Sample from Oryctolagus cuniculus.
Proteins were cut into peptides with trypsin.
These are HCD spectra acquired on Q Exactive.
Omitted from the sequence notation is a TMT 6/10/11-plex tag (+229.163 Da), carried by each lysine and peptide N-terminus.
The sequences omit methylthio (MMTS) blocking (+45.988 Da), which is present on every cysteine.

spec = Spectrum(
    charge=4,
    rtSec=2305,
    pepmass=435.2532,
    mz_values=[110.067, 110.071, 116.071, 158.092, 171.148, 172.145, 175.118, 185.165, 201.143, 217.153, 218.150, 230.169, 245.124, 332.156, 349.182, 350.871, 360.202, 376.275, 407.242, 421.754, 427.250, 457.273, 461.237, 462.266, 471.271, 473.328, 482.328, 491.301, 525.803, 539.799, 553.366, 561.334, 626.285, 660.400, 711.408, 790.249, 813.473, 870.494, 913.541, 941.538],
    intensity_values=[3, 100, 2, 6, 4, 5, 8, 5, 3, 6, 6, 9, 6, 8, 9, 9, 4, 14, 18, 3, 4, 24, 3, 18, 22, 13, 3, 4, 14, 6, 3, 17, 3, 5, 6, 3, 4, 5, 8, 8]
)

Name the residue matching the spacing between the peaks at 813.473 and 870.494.
That is a gap of 57.021, so it matches glycine (G) (residue mass 57.021).

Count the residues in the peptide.
A total of 14 residues.

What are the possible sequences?
#1 RLAQDGAHVVISSR: 99%

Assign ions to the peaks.
110.071,Imm-H
471.271,b7²⁺
407.242,b5²⁺
462.266,y4
561.334,y5
349.182,y3
230.169,whole tag
941.538,b7
332.156,y3-NH3
913.541,a7
175.118,y1
245.124,y2-NH3
539.799,b8²⁺
158.092,y1-NH3
870.494,b6
660.400,y6
360.202,b8³⁺
813.473,b5
482.328,b2-NH3
553.366,b3-NH3

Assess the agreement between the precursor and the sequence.
From the calculated m/z, 435.2535, an error of -0.7 ppm follows.

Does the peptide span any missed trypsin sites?
1; cleavage was missed after R1.